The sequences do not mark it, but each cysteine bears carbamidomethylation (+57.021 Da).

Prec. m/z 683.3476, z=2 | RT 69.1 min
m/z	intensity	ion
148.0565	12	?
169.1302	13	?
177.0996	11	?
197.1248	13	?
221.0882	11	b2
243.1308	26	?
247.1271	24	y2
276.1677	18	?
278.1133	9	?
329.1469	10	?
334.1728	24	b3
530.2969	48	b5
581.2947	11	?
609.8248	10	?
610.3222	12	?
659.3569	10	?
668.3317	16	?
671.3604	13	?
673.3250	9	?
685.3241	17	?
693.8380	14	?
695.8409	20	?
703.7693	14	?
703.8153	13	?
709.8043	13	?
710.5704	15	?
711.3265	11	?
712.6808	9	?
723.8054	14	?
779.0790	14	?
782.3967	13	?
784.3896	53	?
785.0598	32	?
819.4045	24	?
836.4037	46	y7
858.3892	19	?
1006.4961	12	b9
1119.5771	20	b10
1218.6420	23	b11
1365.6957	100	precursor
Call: YGIPVPESYLVE, 99%
PTMs: none
Elemental formula: C65H96N12O20
Error: -4.2 ppm
Bonds covered: 6 of 11
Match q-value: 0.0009
Protein's organism: Cuniculiplasma divulgatum
Neutral mass: 1364.681 Da
Peptide ends: one end was not made by the enzyme
Stretches of unproven order: Y1-G2, P4-V5, P6-Y9

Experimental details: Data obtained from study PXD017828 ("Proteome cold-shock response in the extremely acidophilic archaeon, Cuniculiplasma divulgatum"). Species of origin: Cuniculiplasma divulgatum. The sample: strain: S5 (JCM 30642T); material: cells; medium: modified DSMZ medium 88. enzyme=trypsin.